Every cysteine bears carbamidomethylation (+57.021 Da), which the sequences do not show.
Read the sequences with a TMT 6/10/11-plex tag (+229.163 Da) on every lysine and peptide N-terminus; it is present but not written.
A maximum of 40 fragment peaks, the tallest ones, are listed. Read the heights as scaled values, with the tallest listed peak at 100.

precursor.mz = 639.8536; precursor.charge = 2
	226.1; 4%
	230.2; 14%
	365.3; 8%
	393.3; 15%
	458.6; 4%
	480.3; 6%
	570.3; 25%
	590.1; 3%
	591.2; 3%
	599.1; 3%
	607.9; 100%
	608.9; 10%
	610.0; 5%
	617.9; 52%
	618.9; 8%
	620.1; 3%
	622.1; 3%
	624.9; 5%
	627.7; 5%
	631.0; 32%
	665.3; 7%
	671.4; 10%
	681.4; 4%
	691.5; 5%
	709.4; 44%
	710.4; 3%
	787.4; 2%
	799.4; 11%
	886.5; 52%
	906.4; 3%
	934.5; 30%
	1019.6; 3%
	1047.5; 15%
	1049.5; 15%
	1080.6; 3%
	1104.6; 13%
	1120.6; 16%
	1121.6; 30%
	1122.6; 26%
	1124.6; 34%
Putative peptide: YSQTPQIGR (high)
PTMs: only the fixed ones
Calculated mass: 1277.6931 Da
Intensity explained: 45%
Backbone bonds with an ion: 7 of 8
Protein match: Protein TANC2 (TANC2, Q9HCD6)
Location: 1711-1719
Protein's organism: Homo sapiens
Measured neutral mass: 1277.693 Da
Peaks accounted for:
  570.3 y5
  671.4 y6
  799.4 y7
  886.5 y8
  393.3 b1
  480.3 b2
  709.4 b4
  934.5 b6
  1047.5 b7
  1104.6 b8
  591.2 b3-NH3
  691.5 b4-H2O
  365.3 a1
  681.4 a4
  906.4 a6
  1019.6 a7
  631.0 parent-H2O²⁺
  710.4 b4+i

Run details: The sample originates from Homo sapiens. Sample details: fraction: 17. The peptides result from digestion with trypsin. The fragmentation method was CID, and the measurements were made on Orbitrap Fusion Lumos. Fragment m/z values are accurate only to about 0.5.